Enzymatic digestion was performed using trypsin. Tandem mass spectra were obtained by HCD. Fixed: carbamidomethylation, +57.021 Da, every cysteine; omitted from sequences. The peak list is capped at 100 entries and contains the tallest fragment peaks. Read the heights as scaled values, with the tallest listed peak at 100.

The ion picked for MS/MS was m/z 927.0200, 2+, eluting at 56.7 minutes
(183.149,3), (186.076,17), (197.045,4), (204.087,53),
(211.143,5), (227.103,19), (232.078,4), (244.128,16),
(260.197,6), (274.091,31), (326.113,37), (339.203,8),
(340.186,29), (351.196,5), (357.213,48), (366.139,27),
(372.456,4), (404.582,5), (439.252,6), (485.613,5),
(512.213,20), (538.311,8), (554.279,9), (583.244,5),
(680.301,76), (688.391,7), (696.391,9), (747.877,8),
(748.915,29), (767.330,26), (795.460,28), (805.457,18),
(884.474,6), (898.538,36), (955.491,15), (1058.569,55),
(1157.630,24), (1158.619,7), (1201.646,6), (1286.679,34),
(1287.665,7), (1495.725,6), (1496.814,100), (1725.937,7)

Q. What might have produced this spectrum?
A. KDIPIEVCPISNQVLK (0.99)

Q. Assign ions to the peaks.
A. y13 = 1496.814 | y9 = 1058.569 | b3 = 357.213 | y8 = 898.538 | y11 = 1286.679 | b3-NH3 = 340.186 | y13^2+ = 748.915 | b7 = 795.460 | y10 = 1157.630 | b2-NH3 = 227.103 | y14^2+ = 805.457 | b2 = 244.128 | b8 = 955.491 | b6 = 696.391 | b3-H2O = 339.203 | b13^2+ = 747.877 | y6 = 688.391 | y2 = 260.197 | internal-DIPI = 439.252 | internal-IP = 211.143 | internal-IP-CO = 183.149

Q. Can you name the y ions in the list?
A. y2, y6, y8, y9, y10, y11, y13 and y14.

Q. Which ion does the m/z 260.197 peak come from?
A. It is y2 at m/z 260.197: the last 2 residues (LK), charge 1+.

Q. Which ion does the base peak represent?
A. m/z 1496.814 corresponds to y13, i.e. the last 13 residues (PIEVCPISNQVLK), charge 1+.